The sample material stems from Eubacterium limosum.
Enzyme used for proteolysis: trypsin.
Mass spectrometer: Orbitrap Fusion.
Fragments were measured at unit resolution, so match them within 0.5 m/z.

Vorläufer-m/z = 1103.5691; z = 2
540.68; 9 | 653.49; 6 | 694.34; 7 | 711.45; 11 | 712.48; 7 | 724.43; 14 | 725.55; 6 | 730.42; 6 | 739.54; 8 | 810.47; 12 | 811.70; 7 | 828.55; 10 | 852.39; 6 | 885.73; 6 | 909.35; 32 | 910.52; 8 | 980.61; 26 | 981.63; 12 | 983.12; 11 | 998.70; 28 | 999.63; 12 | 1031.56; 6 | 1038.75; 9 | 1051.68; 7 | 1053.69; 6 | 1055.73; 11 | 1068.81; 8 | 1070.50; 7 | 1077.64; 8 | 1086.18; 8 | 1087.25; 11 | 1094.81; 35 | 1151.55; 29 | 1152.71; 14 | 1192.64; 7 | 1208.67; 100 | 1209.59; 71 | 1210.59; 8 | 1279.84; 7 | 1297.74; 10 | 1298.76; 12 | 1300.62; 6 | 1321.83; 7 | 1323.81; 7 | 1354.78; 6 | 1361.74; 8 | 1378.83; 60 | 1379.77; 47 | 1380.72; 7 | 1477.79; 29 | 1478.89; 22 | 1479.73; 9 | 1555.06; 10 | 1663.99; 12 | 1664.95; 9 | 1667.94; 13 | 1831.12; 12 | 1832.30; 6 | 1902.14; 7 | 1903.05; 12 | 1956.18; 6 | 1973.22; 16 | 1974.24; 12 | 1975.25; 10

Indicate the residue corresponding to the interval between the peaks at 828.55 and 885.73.
They sit 57.18 apart, and that matches glycine (G) (residue mass 57.02).

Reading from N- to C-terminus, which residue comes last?
Lysine, written K.

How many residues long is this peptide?
Number of residues: 23.

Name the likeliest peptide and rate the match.
IINMASVVGIGGNAGQANYAASK
Estimated probability: 99%

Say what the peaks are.
y6 653.49; y7 724.43; y8 852.39; y9 909.35; y10 980.61; y12 1151.55; y13 1208.67; y14 1321.83; y15 1378.83; y16 1477.79; y16++ 739.54; y18 1663.99; b8 828.55; b9 885.73; b10 998.70; b11 1055.73; b14 1297.74; b15 1354.78; b18 1667.94; b19 1831.12; b20 1902.14; b21 1973.22; y11-NH3 1077.64; y15-NH3 1361.74; b7-H2O 711.45; b8-H2O 810.47; b11-NH3 1038.75; b14-H2O 1279.84; b21-NH3 1956.18; y7 isotope 725.55; y9 isotope 910.52; b10 isotope 999.63; y12 isotope 1152.71; y13 isotope 1209.59; y15 isotope 1379.77; y16 isotope 1478.89; y18 isotope 1664.95; b19 isotope 1832.30; b21 isotope 1974.24

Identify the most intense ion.
m/z 1208.67 = y13; the last 13 residues (GGNAGQANYAASK), charge 1+.